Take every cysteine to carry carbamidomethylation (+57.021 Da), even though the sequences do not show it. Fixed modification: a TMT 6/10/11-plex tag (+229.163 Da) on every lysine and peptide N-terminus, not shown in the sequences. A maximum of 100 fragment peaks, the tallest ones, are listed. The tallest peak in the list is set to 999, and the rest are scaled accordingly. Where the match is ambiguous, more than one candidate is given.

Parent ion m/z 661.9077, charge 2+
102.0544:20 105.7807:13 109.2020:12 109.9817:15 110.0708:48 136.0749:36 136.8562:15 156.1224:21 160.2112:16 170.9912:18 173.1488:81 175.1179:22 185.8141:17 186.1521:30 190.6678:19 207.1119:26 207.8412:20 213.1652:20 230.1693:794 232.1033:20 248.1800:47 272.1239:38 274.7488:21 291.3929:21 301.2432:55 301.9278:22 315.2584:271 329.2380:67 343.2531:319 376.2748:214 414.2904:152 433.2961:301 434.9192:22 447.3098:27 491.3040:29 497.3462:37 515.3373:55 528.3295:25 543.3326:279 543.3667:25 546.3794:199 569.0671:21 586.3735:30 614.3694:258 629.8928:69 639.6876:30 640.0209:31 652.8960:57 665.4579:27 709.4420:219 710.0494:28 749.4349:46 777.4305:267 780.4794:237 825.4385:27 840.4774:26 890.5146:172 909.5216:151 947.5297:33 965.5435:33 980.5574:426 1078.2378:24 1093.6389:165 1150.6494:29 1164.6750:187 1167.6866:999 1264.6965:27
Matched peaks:
* 230.1693 = whole tag
* 980.5574 = y7
* 343.2531 = b1
* 433.2961 = y2
* 543.3326 = b3
* 315.2584 = a1
* 777.4305 = b5
* 614.3694 = b4
* 780.4794 = y5
* 709.4420 = y4
* 376.2748 = y1
* 546.3794 = y3
* 890.5146 = b6
* 414.2904 = b2
* 909.5216 = y6
* 652.8960 = prec-H2O 2+
* 515.3373 = a3
* 749.4349 = a5
* 272.1239 = int AEA
* 136.0749 = immonium Y
* 947.5297 = b7
* 586.3735 = a4
* 102.0544 = immonium E
Candidates, best first:
#1 IAEAYLGK, 99%
Modified residues: only the fixed ones
Monoisotopic mass: 1321.8011 Da
Error: -0.2 ppm
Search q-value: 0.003
Protein match: Heat shock protein family A (Hsp70) member 8 (HSPA8, A0ABI7YYV4)
Position in protein: 139-146
Species: Felis catus
Precursor neutral mass: 1321.801 Da
Residues whose order the peaks leave open: none

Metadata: The sample was taken from Felis catus. Experimental condition: material: kidney cortex. Digestion of the proteins employed trypsin. Source instrument: Orbitrap Fusion Lumos.